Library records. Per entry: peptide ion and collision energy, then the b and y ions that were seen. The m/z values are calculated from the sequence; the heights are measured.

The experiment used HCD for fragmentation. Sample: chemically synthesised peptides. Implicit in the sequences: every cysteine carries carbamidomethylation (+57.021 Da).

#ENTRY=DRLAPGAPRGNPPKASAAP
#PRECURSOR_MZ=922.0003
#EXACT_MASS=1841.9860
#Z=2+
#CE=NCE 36
|mass|Height|ion|
|---|---|---|
|1105.586|10|b11|
|864.487|100|y18²⁺|
|864.469|100|b18²⁺|
|828.950|16|b17²⁺|
|738.414|12|y8|
|714.397|10|b14²⁺|
|456.257|16|b4|
|385.219|8|b3|
|272.135|16|b2|
|116.071|5|y1|

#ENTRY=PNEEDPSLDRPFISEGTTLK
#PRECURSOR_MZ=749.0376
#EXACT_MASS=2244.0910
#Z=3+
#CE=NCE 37
|mass|Height|ion|
|---|---|---|
|1092.594|10|y10|
|1074.526|7|y19²⁺|
|952.984|7|y17²⁺|
|830.949|100|y15²⁺|
|782.422|7|y14²⁺|
|682.364|6|y12²⁺|
|624.851|14|y11²⁺|
|585.215|22|b5|
|519.314|15|y5|
|470.188|9|b4|
|361.245|18|y3|
|341.146|33|b3|
|260.197|38|y2|
|212.103|75|b2|
|147.113|86|y1|

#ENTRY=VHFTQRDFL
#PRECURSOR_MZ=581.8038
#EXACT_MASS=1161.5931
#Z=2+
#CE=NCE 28
|mass|Height|ion|
|---|---|---|
|1063.532|2|y8|
|1031.506|1|b8|
|926.473|100|y7|
|884.437|1|b7|
|779.405|28|y6|
|769.410|1|b6|
|678.357|5|y5|
|613.309|1|b5|
|550.298|2|y4|
|532.270|68|y8²⁺|
|516.257|9|b8²⁺|
|485.251|1|b4|
|463.740|1|y7²⁺|
|442.722|5|b7²⁺|
|385.209|3|b6²⁺|
|384.203|15|b3|
|279.170|1|y2|
|237.135|60|b2|
|132.102|1|y1|

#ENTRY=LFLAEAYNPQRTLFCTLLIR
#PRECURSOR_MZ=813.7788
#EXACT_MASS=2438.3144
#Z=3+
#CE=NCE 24
|mass|Height|ion|
|---|---|---|
|1090.088|40|y18²⁺|
|1033.546|46|y17²⁺|
|998.028|40|y16²⁺|
|933.506|34|y15²⁺|
|922.518|25|y7|
|897.988|32|y14²⁺|
|816.456|17|y13²⁺|
|808.424|14|b7|
|775.449|6|y6|
|759.435|29|y12²⁺|
|702.867|10|b12²⁺|
|652.343|5|b11²⁺|
|646.879|3|y10²⁺|
|645.361|8|b6|
|615.419|6|y5|
|574.324|7|b5|
|461.763|4|y7²⁺|
|445.281|14|b4|
|401.287|3|y3|
|374.244|38|b3|
|288.203|3|y2|
|261.160|100|b2|
|175.119|5|y1|

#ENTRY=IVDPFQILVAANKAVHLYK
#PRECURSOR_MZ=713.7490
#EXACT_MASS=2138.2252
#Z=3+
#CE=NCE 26
|mass|Height|ion|
|---|---|---|
|1439.873|1|y13|
|1326.789|2|y12|
|1213.705|2|y11|
|1114.637|2|y10|
|1043.600|2|y9|
|1013.578|15|y18²⁺|
|964.044|100|y17²⁺|
|906.530|47|y16²⁺|
|858.520|4|y7|
|858.004|4|y15²⁺|
|813.451|3|b7|
|784.470|5|y14²⁺|
|730.425|1|y6|
|720.440|4|y13²⁺|
|700.366|1|b6|
|663.898|3|y12²⁺|
|659.388|1|y5|
|607.356|1|y11²⁺|
|560.319|2|y4|
|557.822|1|y10²⁺|
|522.303|1|y9²⁺|
|486.785|1|y8²⁺|
|423.260|1|y3|
|328.187|14|b3|
|310.176|1|y2|
|213.160|24|b2|
|147.113|1|y1|

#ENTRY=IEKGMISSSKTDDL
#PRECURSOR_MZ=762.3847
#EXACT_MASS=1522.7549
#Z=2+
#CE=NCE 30
|mass|Height|ion|
|---|---|---|
|1281.635|17|y12|
|1153.541|51|y11|
|1096.519|16|y10|
|965.479|30|y9|
|852.395|68|y8|
|765.362|16|y7|
|705.843|38|y13²⁺|
|696.837|55|b13²⁺|
|678.330|14|y6|
|672.375|30|b6|
|641.321|100|y12²⁺|
|639.324|17|b12²⁺|
|591.298|14|y5|
|581.810|7|b11²⁺|
|559.291|20|b5|
|428.250|14|b4|
|371.229|9|b3|
|247.129|7|y2|
|243.134|44|b2|

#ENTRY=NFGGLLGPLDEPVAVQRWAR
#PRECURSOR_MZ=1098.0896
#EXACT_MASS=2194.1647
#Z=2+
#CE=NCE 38
|mass|Height|ion|
|---|---|---|
|1536.828|2|y13|
|1380.716|6|b14|
|1309.679|12|b13|
|1211.664|25|y10|
|1082.622|22|y9|
|967.534|8|y18²⁺|
|910.513|3|y16²⁺|
|886.501|3|y7|
|869.488|21|b9|
|853.970|12|y15²⁺|
|797.428|17|y14²⁺|
|768.918|14|y13²⁺|
|716.395|3|y5|
|663.849|2|y11²⁺|
|659.351|6|b7|
|606.336|100|y10²⁺|
|602.330|6|b6|
|588.336|5|y4|
|489.246|21|b5|
|432.235|18|y3|
|376.162|61|b4|
|319.140|16|b3|
|262.119|51|b2|
|246.156|8|y2|
|175.119|42|y1|

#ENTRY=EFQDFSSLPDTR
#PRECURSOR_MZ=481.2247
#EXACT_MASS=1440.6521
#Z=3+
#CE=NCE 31
|mass|Height|ion|
|---|---|---|
|841.336|3|b7|
|775.394|3|y7|
|688.362|3|y6|
|667.272|6|b5|
|520.204|8|b4|
|488.246|100|y4|
|405.177|2|b3|
|391.194|7|y3|
|277.118|2|b2|
|276.167|5|y2|
|244.627|39|y4²⁺|
|175.119|10|y1|